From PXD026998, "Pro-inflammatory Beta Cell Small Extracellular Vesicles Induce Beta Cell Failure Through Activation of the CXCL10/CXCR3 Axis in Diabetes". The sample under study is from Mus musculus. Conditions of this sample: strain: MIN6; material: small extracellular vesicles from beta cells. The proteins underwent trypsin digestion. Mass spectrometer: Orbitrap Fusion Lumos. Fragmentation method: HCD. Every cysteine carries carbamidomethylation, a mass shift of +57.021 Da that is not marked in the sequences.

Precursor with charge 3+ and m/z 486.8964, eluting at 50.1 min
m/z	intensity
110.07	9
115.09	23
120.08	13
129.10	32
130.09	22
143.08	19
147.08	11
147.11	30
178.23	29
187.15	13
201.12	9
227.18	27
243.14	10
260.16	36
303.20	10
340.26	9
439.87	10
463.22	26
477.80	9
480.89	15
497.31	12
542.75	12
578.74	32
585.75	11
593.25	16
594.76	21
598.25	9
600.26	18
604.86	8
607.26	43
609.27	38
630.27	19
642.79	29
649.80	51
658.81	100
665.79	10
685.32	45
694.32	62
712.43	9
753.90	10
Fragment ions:
147.11  y1
303.20  y3
609.27  y10++
658.81  y11++
694.32  y12++
463.22  y12+++
143.08  b2
578.74  b10++
607.26  b11++
129.10  y1-H2O
130.09  y1-NH3
600.26  y10-H2O++
649.80  y11-H2O++
685.32  y12-H2O++
598.25  b11-H2O++
115.09  a2
480.89  p-H2O+++
201.12  IS internal
110.07  imm(H)
120.08  imm(F)
Sequence: AAVYNHFISDGVK + a calcium ion in place of two protons (+37.947 Da) (site open) - 0.90
Source protein: Complement C3 (C3, Q2UVX4) | Observed mass: 1457.667 Da